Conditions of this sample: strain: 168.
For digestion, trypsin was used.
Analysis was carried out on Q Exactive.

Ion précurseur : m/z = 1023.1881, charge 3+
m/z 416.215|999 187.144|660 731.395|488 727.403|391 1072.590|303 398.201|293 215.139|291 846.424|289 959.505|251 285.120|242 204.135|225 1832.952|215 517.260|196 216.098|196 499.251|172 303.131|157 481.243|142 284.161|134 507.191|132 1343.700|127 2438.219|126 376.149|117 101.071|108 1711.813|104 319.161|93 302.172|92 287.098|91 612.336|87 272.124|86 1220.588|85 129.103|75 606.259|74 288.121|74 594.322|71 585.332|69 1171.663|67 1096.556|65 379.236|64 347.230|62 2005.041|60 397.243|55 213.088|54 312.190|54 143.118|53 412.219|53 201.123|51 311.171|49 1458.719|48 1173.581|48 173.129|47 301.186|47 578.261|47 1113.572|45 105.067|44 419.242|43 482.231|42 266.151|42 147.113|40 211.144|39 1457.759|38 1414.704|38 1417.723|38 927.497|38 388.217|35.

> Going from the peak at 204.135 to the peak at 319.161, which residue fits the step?
Peak-to-peak difference 115.026; matches asparagine (N) with deamidation, residue mass 115.027.

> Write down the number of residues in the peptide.
Its length is 28 residues.

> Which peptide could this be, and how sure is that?
TLSQSLPDYMVPAHLIQMDSLPLTPN(deam)GK
Probability correct: 98%

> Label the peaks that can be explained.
{"101.071": "immonium Q", "129.103": "y1-18", "147.113": "y1", "173.129": "internal LS-28", "187.144": "a2", "201.123": "internal LS", "204.135": "y2", "211.144": "internal LP", "213.088": "internal PD", "215.139": "b2", "216.098": "internal SQ", "284.161": "b3-18", "285.120": "internal SQS-18", "302.172": "b3", "303.131": "internal SQS", "312.190": "internal PLT", "319.161": "y3", "376.149": "internal PDY", "412.219": "b4-18", "416.215": "y4", "419.242": "internal PAHL", "499.251": "b5-18", "507.191": "internal PDYM", "517.260": "b5", "606.259": "internal PDYMV", "612.336": "b6-18", "727.403": "b7", "1113.572": "y20^2", "1173.581": "y11", "1832.952": "y17", "2438.219": "b22"}

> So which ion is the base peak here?
The peak at m/z 416.215 is the ion y4, which here means the last 4 residues (PNGK), charge 1+.

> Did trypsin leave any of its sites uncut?
Zero missed sites.